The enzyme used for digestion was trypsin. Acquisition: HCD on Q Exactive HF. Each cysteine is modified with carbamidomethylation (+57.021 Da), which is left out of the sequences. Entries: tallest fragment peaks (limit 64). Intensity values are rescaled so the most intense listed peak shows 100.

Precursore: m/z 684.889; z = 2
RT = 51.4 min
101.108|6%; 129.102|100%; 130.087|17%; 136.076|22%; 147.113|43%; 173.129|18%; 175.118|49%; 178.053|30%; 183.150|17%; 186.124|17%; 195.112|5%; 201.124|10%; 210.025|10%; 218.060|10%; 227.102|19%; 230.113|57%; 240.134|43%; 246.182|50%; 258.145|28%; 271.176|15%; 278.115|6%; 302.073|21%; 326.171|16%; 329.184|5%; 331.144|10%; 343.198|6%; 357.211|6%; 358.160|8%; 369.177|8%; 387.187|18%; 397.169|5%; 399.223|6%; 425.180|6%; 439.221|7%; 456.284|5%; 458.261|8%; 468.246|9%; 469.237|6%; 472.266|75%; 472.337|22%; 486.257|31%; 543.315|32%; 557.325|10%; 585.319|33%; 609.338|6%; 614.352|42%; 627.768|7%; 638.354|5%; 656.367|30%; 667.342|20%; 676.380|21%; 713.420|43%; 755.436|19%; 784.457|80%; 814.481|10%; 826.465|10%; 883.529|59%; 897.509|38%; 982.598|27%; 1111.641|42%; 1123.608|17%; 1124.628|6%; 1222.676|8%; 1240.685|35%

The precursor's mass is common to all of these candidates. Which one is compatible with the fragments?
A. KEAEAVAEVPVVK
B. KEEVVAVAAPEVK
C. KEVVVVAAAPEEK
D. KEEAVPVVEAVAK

Chosen: B (KEEVVAVAAPEVK). Number of matched b and y ions: 9 for A, 21 for B, 7 for C and 8 for D.

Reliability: 99%
What each peak is:
101.108	a1
129.102	y1-H2O
130.087	y1-NH3
147.113	y1
227.102	PE internal
240.134	b2-H2O
246.182	y2
258.145	b2
326.171	PEV internal
357.211	y7 2+
358.160	EEV internal
369.177	b3-H2O
387.187	b3
399.223	EVVA internal
458.261	a4
468.246	b4-H2O
469.237	b4-NH3
486.257	b4
543.315	y5
585.319	b5
614.352	y6
638.354	b6-H2O
656.367	b6
676.380	precursor-NH3 2+
713.420	y7
755.436	b7
784.457	y8
826.465	b8
883.529	y9
897.509	b9
982.598	y10
1111.641	y11
1123.608	b11
1222.676	b12
1240.685	y12